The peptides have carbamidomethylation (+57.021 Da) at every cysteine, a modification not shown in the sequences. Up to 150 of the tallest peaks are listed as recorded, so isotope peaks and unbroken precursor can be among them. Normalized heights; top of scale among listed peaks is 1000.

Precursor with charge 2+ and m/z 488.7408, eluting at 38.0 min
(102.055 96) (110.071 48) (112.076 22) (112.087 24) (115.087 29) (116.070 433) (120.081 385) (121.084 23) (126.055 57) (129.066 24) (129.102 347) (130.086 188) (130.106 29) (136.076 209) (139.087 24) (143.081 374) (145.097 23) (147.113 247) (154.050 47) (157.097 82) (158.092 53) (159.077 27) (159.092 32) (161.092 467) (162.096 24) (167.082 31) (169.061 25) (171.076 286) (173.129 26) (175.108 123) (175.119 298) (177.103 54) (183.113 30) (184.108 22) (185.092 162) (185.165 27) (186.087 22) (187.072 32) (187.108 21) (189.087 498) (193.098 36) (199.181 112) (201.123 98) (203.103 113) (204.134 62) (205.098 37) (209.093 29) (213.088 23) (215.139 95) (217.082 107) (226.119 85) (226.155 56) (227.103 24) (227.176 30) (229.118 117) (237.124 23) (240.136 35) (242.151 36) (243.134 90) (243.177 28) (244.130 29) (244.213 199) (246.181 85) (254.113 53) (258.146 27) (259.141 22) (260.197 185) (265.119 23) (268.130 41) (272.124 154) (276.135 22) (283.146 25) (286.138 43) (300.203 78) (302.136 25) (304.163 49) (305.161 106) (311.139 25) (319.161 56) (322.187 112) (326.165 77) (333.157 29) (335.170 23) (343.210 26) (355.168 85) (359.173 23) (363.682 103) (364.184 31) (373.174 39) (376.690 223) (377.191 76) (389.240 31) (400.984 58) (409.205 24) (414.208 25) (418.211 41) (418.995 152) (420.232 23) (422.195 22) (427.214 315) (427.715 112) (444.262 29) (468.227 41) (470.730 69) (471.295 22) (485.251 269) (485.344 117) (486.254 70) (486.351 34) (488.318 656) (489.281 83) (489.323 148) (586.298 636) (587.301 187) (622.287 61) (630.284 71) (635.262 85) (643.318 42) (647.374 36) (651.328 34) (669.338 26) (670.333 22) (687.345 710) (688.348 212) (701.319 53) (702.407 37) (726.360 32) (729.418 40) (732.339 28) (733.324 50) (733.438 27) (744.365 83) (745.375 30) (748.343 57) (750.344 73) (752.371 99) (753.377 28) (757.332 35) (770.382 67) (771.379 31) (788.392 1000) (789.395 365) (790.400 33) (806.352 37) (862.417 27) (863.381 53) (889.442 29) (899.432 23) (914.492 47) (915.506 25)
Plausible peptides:
  STTTTYFR (confidence 0.99)
Modified residues: none
Formula: C43H65N11O15
Monoisotopic mass: 975.4662 Da
Backbone bonds with an ion: 7 of 7
Source protein: Rab family GTPase (EHI_024680, A0A8U0WPH8)
Protein positions: 69-76
Residues whose order the peaks leave open: none
Peak labels:
112.087,imm(R-NH3)
120.081,imm(F)
121.084,imm(F) isotope
136.076,imm(Y)
158.092,y1-NH3
161.092,a2
162.096,a2 isotope
171.076,b2-H2O
175.108,int(TT-CO)
175.119,y1
185.092,int(TT-H2O)
189.087,b2
203.103,int(TT)
237.124,int(TY-CO)
265.119,int(TY)
272.124,b3-H2O
283.146,int(YF-CO)
305.161,y2-NH3
311.139,int(YF)
322.187,y2
335.170,y5-H2O²⁺
373.174,b4-H2O
468.227,y3-NH3
485.251,y3
486.254,y3 isotope
586.298,y4
587.301,y4 isotope
669.338,y5-H2O
687.345,y5
688.348,y5 isotope
770.382,y6-H2O
771.379,y6-H2O isotope
788.392,y6
789.395,y6 isotope
790.400,y6 2nd isotope
889.442,y7

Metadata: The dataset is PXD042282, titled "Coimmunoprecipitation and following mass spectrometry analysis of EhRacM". The sample is from Entamoeba histolytica HM-1:IMSS. Experimental condition: strain: HM-1:IMSS; material: trophozoites; genotype: HA-EhRacM overexpression; treatment: DSP crosslinking; medium: BIS medium; extract: anti-HA co-immunoprecipitation eluate. The proteins were cleaved with trypsin. Data were collected on Orbitrap Fusion Lumos.